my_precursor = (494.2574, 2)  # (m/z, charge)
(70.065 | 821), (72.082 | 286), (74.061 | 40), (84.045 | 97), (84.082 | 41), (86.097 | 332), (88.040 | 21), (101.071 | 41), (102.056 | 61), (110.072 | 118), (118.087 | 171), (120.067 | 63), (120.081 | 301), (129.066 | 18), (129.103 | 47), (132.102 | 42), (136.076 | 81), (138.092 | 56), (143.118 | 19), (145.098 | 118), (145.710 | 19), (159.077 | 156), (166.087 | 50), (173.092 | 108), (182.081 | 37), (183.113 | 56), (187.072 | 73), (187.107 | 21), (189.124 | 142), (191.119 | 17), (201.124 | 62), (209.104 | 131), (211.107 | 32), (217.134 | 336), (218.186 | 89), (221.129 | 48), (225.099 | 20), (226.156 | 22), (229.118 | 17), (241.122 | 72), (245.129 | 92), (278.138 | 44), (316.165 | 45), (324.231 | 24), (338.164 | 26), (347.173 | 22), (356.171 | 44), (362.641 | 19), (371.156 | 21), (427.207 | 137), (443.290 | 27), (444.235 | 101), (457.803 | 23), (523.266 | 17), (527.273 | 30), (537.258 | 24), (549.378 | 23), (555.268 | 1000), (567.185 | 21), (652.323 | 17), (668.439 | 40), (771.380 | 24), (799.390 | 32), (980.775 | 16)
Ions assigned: 118.087 [y1] | 189.124 [y2] | 209.104 [b2] | 356.171 [b3] | 427.207 [b4] | 555.268 [b5] | 278.138 [b5^2] | 652.323 [b6] | 799.390 [b7] | 338.164 [b3-H2O] | 537.258 [b5-H2O] | 527.273 [a5] | 217.134 [PF-CO internal] | 245.129 [PF internal] | 316.165 [PFA internal] | 347.173 [FAQ internal] | 70.065 [imm(P)] | 72.082 [imm(V)] | 84.045 [imm(Q-NH3)] | 101.071 [imm(Q)] | 110.072 [imm(H)] | 120.081 [imm(F)]
Peptide matches:
- HAFAQPFAV (confidence 99%)
Mass error: +2.9 ppm
Share of listed intensity explained: 64%
Cleavages seen: 7 of 8
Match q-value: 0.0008
Neutral mass: 986.500 Da

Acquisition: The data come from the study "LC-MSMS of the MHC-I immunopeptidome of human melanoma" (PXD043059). The sample was prepared from Homo sapiens. Conditions of this sample: extract: MHC class I immunoprecipitated peptides. Protease treatment was omitted before the peptides were measured. Tandem mass spectra were obtained on orbitrap.